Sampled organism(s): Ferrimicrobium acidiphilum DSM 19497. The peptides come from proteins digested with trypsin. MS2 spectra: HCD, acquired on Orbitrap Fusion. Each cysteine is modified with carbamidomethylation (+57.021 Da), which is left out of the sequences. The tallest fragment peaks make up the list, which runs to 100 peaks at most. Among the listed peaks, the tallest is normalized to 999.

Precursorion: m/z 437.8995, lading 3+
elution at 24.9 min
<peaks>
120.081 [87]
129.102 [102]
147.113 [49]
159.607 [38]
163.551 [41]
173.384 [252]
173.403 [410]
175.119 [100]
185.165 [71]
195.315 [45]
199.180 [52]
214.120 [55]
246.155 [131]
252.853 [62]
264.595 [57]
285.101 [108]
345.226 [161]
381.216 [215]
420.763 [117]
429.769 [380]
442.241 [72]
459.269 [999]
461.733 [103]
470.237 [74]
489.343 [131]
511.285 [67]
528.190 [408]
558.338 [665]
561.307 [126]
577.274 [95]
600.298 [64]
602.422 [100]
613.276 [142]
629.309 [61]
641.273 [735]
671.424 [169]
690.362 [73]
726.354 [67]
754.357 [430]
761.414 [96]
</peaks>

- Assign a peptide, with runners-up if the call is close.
  M[Oxidation]HDGALLVNVAR
Posterior probability: 0.99

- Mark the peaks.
  175.119 y1
214.120 VN internal
246.155 y2
264.595 b5 2+
285.101 b2
345.226 y3
442.241 y4-NH3
459.269 y4
528.190 b5
558.338 y5
577.274 b6-CH4SO
613.276 a6
641.273 b6
671.424 y6
690.362 b7-CH4SO
754.357 b7

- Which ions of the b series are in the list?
  b2, b5, b6 and b7.

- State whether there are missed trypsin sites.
  No, none.